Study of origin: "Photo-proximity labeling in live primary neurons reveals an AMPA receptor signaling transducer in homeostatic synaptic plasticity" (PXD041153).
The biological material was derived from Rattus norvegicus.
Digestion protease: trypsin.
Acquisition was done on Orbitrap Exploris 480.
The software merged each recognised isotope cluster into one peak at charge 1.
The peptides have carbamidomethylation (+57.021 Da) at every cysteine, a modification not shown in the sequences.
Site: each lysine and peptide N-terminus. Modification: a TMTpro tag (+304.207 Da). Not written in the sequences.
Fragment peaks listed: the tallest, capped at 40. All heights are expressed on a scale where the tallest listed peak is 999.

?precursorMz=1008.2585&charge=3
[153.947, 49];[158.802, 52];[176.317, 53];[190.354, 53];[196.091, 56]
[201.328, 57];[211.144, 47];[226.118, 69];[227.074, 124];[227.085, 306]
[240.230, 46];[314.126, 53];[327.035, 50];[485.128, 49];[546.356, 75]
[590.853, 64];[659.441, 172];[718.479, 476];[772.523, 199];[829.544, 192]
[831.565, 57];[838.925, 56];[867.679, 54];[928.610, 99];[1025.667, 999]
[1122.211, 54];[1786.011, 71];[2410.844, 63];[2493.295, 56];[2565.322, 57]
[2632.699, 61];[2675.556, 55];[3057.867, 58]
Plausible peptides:
1) QILLGPNTGLSGGM(+15.99)PGALPPLPGKI, 90%
Modifications: oxidation on M14
Elemental formula: C125[13C]14H234N30[15N]4O37S
Calculated monoisotopic mass: 3021.7546 Da
Intensity explained: 60%
From protein: Mitochondrial import receptor subunit TOM22 homolog (Tomm22, Q75Q41)
Protein positions: 118-142
Organism: Rattus norvegicus
Precursor neutral mass: 3021.754 Da
Order not fixed by the main ion series: Q1-I2, P6-L18, P22-I25
Peak annotations: int(LP) = 211.144; int(PGA) = 226.118; b2 = 546.356; b3 = 659.441; y4 = 718.479; b4 = 772.523; b5 = 829.544; y5 = 831.565; y6 = 928.610; y7 = 1025.667